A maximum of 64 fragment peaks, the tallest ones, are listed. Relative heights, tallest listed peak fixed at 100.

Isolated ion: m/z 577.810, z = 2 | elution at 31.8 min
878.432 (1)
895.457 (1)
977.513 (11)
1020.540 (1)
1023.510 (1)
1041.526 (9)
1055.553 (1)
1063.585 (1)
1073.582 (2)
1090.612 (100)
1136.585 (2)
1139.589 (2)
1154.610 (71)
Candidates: {"[Gln->pyro-Glu]-QPNM[Oxidation]RLRQL": "90%"}
Modifications: cyclisation to pyroglutamate on the N-terminus and oxidation on M4 | Chemical formula: C48H83N17O14S | Theoretical neutral mass: 1153.6026 Da | Share of listed intensity explained: 37% | Cleavages seen: 2 of 8 | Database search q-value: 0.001 | Organism: Homo sapiens | Neutral mass: 1153.605 Da | Residues the ladder does not order: Q1-R7
Fragment matches: {"895.46": "b7", "1023.51": "b8", "878.43": "b7-17", "1154.61": "precursor"}

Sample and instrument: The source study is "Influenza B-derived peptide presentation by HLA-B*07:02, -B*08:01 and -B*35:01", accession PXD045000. Source species: Homo sapiens. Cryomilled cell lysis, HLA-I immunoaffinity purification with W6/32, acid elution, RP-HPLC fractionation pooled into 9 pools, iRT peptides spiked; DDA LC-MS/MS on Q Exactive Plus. No protease step here; the peptides were measured undigested.